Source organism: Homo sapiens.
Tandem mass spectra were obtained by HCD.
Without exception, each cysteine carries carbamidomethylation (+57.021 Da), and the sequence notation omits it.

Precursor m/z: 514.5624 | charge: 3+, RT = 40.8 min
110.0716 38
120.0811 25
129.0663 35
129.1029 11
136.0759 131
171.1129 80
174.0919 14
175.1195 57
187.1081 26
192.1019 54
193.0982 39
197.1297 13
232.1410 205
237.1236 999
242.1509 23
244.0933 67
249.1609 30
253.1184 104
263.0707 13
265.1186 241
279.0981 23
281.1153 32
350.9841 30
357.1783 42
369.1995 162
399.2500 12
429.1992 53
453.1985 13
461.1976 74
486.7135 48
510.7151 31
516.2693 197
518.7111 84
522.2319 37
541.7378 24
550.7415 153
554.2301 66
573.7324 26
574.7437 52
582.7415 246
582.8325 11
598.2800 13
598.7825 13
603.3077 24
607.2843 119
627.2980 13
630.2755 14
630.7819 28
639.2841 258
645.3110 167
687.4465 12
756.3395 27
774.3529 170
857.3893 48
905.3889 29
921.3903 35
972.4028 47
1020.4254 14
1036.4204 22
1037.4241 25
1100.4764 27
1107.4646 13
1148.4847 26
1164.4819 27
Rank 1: TYLGADM[Oxidation]EEFHGR
Match probability: 99%
PTMs: oxidation on M7 | Elemental formula: C66H96N18O23S | Calculated monoisotopic mass: 1540.6616 Da | Precursor error: +2.4 ppm | Bonds covered: 11 of 12 | Protein match: Protein cereblon (CRBN, Q96SW2)
Ions assigned:
110.0716 38 imm H
120.0811 25 imm F
129.0663 35 internal-GA
129.1029 11 n/a
136.0759 131 imm Y
171.1129 80 internal-LG
174.0919 14 n/a
175.1195 57 y1
187.1081 26 n/a
192.1019 54 n/a
193.0982 39 n/a
197.1297 13 n/a
232.1410 205 y2
237.1236 999 a2
242.1509 23 internal-LGA
244.0933 67 internal-GAD
249.1609 30 n/a
253.1184 104 n/a
263.0707 13 internal-DM[Oxidation]
265.1186 241 b2
279.0981 23 n/a
281.1153 32 n/a
350.9841 30 n/a
357.1783 42 internal-LGAD
369.1995 162 y3
399.2500 12 n/a
429.1992 53 y7-CH4SO²⁺
453.1985 13 n/a
461.1976 74 y7²⁺
486.7135 48 y8-CH4SO²⁺
510.7151 31 n/a
516.2693 197 y4
518.7111 84 y8²⁺
522.2319 37 y9-CH4SO²⁺
541.7378 24 n/a
550.7415 153 y10-CH4SO²⁺
554.2301 66 y9²⁺
573.7324 26 y10-H2O²⁺
574.7437 52 n/a
582.7415 246 y10²⁺
582.8325 11 n/a
598.2800 13 n/a
598.7825 13 n/a
603.3077 24 n/a
607.2843 119 y11-CH4SO²⁺
627.2980 13 y5-H2O
630.2755 14 y11-H2O²⁺
630.7819 28 n/a
639.2841 258 y11²⁺
645.3110 167 y5
687.4465 12 n/a
756.3395 27 y6-H2O
774.3529 170 y6
857.3893 48 y7-CH4SO
905.3889 29 n/a
921.3903 35 y7
972.4028 47 n/a
1020.4254 14 n/a
1036.4204 22 y8
1037.4241 25 y8 isotope
1100.4764 27 y10-CH4SO
1107.4646 13 y9
1148.4847 26 n/a
1164.4819 27 y10